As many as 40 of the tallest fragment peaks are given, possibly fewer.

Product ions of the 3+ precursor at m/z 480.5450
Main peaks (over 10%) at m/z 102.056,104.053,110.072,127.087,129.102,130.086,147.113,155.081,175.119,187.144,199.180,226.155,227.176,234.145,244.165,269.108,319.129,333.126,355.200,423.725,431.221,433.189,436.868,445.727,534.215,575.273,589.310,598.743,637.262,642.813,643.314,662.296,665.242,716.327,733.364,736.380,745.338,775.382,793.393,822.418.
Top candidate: MHDSH(cam)LSSDEPK (low) / MHD(cam)SHLSSDEPK (very low) / (cam)-MHDSHLSSDEPK (very low)
Localization is not certain.
Neutral mass: 1438.613 Da
Fragment ions for the leading candidate:
* 147.113 = y1
* 244.165 = y2
* 575.273 = y5
* 662.296 = y6
* 775.382 = y7
* 436.868 = y11^3+
* 269.108 = b2
* 665.242 = b5
* 333.126 = b5^2+
* 433.189 = b7^2+
* 534.215 = b9^2+
* 598.743 = b10^2+
* 129.102 = y1-H2O
* 130.086 = y1-NH3
* 226.155 = y2-H2O
* 355.200 = y3-H2O
* 102.056 = imm. E
* 104.053 = imm. M
* 110.072 = imm. H

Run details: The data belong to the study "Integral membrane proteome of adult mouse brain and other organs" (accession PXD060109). Origin (species): Mus musculus. Conditions of this sample: genotype: wild type; material: forebrain; extract: integral membrane fraction (carbonate-extracted); time: adult. The digest was prepared with trypsin.